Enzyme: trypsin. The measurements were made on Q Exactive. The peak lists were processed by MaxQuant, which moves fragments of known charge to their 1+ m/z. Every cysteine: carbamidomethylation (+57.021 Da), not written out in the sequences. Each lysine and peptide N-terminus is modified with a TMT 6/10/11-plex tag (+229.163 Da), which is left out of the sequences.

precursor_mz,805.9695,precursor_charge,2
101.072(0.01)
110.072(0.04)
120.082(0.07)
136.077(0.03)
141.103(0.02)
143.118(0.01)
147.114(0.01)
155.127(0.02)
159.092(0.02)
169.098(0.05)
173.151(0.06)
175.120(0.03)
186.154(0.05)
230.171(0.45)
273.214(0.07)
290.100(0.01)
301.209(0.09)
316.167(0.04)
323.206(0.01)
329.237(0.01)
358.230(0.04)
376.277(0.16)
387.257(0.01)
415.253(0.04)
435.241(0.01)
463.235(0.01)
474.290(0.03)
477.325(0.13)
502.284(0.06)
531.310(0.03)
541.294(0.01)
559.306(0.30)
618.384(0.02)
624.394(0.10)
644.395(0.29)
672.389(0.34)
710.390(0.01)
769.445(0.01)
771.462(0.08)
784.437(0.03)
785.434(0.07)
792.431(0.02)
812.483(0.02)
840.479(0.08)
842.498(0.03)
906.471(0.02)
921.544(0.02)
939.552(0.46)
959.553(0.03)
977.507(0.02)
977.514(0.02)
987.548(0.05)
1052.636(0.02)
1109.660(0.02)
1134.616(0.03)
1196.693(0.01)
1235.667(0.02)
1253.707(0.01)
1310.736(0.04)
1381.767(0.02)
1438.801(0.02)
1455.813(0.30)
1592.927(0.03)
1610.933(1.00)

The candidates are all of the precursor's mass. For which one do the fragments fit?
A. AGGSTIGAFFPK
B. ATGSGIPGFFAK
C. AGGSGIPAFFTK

The peptide is AGGSGIPAFFTK (C).

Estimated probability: 99%
Fragment assignments: parent at 1610.933, y6 at 939.552, whole tag at 230.171, b6 at 672.389, b5 at 559.306, a6 at 644.395, y1 at 376.277, y2 at 477.325, y3 at 624.394, b1 at 301.209, b8 at 840.479, y4 at 771.462, immonium F at 120.082, a1 at 273.214, b4 at 502.284, int(PA) at 169.098, b9 at 987.548, y11 at 1310.736, b3 at 415.253, int(PAF) at 316.167, b2 at 358.230, a5 at 531.310, a4 at 474.290, a9 at 959.553, b10 at 1134.616, y5 at 842.498, y8 at 1109.660, int(PA-CO) at 141.103, b11 at 1235.667, y6-H2O at 921.544, a8 at 812.483, y7 at 1052.636, int(PAFF) at 463.235, y9 at 1196.693, y10 at 1253.707, b7 at 769.445, a3 at 387.257, b5-H2O at 541.294